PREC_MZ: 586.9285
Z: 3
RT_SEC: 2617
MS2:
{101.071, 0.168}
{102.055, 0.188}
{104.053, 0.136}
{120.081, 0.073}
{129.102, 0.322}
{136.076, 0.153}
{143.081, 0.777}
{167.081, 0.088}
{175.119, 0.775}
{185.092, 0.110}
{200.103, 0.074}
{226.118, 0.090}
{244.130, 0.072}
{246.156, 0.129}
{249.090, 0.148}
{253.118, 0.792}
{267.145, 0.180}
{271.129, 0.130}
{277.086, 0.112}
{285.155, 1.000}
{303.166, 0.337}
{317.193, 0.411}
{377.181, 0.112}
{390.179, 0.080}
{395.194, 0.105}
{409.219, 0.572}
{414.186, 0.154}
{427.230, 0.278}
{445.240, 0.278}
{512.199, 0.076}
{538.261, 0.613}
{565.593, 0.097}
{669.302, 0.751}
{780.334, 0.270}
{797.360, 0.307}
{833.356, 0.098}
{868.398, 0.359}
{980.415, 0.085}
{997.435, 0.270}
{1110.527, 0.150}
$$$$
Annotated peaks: 175.119 (y1), 246.156 (y2), 409.219 (y3), 538.261 (y4), 669.302 (y5), 797.360 (y6), 868.398 (y7), 997.435 (y8), 1110.527 (y9), 277.086 (b2), 780.334 (y6-NH3), 390.179 (y6-H2O++), 980.415 (y8-NH3), 249.090 (a2), 565.593 (prec-CH4SO+++), 200.103 (internal AQ), 244.130 (internal DK), 101.071 (imm. Q), 102.055 (imm. E), 104.053 (imm. M), 136.076 (imm. Y)
Leading candidate: M[Oxidation]EEDKLEAQMEYAR
Assignment confidence: 99%
Next best: nothing close
Monoisotopic mass: 1757.7600 Da | Share of listed intensity explained: 50% | Bonds covered: 10 of 13 | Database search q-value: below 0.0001 | Neutral mass: 1757.764 Da

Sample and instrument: Sampled organism(s): Drosophila melanogaster. Cleavage enzyme: trypsin. For these measurements the instrument was Q Exactive and fragmentation was done by HCD.